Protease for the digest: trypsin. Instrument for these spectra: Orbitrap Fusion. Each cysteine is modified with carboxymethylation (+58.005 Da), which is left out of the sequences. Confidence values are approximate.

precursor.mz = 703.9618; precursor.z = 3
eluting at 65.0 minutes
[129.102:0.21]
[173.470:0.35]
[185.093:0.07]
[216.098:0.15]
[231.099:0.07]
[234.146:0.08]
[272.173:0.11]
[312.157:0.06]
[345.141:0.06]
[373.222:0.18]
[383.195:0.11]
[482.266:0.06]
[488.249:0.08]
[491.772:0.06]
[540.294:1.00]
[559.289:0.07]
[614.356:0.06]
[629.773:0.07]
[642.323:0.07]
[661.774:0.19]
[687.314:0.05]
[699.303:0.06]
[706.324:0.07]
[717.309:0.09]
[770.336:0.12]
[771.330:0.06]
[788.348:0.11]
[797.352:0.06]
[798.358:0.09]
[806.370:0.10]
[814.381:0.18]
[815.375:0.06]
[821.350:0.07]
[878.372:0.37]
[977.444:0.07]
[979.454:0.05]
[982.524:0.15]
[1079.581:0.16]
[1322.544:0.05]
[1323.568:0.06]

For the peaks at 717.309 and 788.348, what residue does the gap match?
The match is alanine (A): gap 71.039, residue mass 71.037.

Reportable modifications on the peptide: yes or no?
Yes, it carries oxidation on M15.

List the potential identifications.
SQEATEAAPSCVGDM(ox)ADTPR (confidence 99%)

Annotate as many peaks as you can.
216.098 b2, 272.173 y2, 345.141 b3, 373.222 y3, 488.249 y4, 559.289 y5, 629.773 y12-64^2, 642.323 y6-64, 661.774 y12^2, 699.303 b7-18, 706.324 y6, 717.309 b7, 770.336 b8-18, 771.330 b8-17, 788.348 b8, 821.350 y7, 878.372 y8, 977.444 y9, 1322.544 y12

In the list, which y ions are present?
y2, y3, y4, y5, y6, y7, y8, y9 and y12.

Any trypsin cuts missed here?
Zero.